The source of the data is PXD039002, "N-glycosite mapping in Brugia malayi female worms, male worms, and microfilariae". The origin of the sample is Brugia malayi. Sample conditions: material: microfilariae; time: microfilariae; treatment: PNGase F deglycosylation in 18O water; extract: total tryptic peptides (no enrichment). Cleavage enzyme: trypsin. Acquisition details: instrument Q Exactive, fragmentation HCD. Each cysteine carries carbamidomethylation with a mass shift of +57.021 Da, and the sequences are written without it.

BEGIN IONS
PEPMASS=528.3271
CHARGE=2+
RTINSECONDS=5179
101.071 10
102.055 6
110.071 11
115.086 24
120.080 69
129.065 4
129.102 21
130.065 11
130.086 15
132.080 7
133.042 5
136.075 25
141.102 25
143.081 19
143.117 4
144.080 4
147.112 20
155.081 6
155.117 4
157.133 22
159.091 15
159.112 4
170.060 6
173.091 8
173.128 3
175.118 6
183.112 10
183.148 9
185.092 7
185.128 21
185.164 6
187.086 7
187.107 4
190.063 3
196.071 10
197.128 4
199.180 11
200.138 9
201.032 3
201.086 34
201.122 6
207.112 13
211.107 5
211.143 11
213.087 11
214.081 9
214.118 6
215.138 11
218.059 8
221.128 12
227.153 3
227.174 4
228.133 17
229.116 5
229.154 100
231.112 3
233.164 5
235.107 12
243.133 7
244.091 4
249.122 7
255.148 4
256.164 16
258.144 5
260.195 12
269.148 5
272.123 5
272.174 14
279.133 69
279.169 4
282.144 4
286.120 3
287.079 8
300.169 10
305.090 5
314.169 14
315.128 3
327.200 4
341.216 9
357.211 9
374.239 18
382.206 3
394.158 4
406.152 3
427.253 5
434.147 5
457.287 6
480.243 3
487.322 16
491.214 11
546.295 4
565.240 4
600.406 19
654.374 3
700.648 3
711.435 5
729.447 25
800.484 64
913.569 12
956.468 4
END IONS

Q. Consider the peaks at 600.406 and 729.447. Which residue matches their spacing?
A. Spacing 129.041 -> glutamate (E), residue mass 129.043.

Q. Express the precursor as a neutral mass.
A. From (m/z − 1.00728) × 2 we get 1054.640 Da.

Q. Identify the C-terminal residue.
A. That is lysine (K).

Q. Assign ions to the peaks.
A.
y1: 147.112
y2: 260.195
y3: 374.239
y4: 487.322
y5: 600.406
y6: 729.447
y7: 800.484
y8: 913.569
y8^2+: 457.287
b2: 143.081
b3: 256.164
b4: 327.200
y1-H2O: 129.102
y1-NH3: 130.086
y3-NH3: 357.211
y6-H2O: 711.435
a2: 115.086
int IAE: 314.169
int LLN: 341.216
int IAEL: 427.253
immonium E: 102.055

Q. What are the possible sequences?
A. AAIAELLNLK
How sure: very high

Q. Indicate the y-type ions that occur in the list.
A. y1, y2, y3, y4, y5, y6, y7 and y8.

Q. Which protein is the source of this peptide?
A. Bifunctional aminoacyl-tRNA synthetase, putative (Bma-pars-1.1, A0A0K0JKQ8), residues 934 to 943.

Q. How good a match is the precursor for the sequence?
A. The computed m/z is 528.3266; the error is therefore +0.9 ppm.